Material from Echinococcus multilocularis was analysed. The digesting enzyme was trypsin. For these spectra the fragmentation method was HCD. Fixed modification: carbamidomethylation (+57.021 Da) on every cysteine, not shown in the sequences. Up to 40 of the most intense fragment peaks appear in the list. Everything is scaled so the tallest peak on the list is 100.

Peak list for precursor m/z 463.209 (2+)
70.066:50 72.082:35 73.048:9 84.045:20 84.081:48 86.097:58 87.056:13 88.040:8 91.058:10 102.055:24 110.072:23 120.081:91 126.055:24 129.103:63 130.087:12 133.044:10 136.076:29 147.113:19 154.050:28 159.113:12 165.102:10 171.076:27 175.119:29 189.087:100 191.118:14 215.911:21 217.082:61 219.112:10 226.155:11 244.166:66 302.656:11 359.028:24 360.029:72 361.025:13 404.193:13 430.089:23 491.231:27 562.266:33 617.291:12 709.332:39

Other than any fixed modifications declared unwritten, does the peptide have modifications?
None to report.

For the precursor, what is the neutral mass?
The calculation (m/z − 1.00728) × 2 returns 924.403 Da.

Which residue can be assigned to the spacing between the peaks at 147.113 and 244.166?
Taking the difference yields 97.053, in agreement with proline (P), residue mass 97.053.

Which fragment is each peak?
y1+ +K 147.11, y2+ +P 244.17, y3+ +C 404.19, y4+ +S 491.23, y5+ +A 562.27, y6+ +F 709.33, b2+ +SE 217.08, y1-H2O+ 129.10, y1-NH3+ 130.09, y2-H2O+ 226.16, a2+ 189.09, int FA-CO 191.12, int FA 219.11, imm(P) 70.07, imm(E-H2O) 84.05, imm(K-NH3) 84.08, imm(E) 102.06, imm(F) 120.08, imm(C(cam)) 133.04

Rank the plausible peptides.
SEFASCPK - very high, 99%

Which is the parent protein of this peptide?
Synaptic glycoprotein sc2 (EmuJ_001150000, A0A068YFZ0), residues 294 to 301.

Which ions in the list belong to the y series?
y1, y2, y3, y4, y5 and y6.

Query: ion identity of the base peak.
The peak at m/z 189.087 is assigned to a2+, which represents the first 2 residues (SE), charge 1+, minus CO.

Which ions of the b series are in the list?
b2.